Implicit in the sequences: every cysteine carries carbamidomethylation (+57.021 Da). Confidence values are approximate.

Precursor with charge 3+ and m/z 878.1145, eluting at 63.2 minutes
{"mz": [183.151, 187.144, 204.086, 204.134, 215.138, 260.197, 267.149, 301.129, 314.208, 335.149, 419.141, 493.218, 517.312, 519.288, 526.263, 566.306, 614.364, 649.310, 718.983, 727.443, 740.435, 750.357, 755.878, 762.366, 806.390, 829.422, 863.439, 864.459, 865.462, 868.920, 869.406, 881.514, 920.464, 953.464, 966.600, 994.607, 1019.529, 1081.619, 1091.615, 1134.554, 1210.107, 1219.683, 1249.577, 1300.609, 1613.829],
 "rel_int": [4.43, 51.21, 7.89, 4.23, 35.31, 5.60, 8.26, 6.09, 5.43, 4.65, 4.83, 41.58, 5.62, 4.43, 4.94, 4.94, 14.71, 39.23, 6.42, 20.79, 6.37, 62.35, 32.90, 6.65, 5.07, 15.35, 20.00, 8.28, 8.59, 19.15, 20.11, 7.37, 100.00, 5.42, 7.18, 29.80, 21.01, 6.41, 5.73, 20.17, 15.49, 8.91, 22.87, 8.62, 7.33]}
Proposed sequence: TLVGSRLPGISSGSADDVGITGVGTCR
ID confidence: secure, 99%
Formula: C108H186N34O40S
Calculated mass: 2631.3286 Da
Precursor mass error: -2.6 ppm
Bonds covered: 16 of 26
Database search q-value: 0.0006
Organism: Dreissena polymorpha
Fragment matches:
ion	m/z
a2	187.14
b2	215.14
b3	314.21
y2	335.15
y4	493.22
b6	614.36
y6	649.31
b7	727.44
y7	750.36
y8	863.44
b9	881.51
y9	920.46
y20++	953.46
b10	994.61
y10	1019.53
b11	1081.62
y11	1134.55
y12	1249.58
b17	1613.83

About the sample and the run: The sample comes from Dreissena polymorpha. Digestion protease: trypsin. Mass spectrometer used: Q Exactive HF.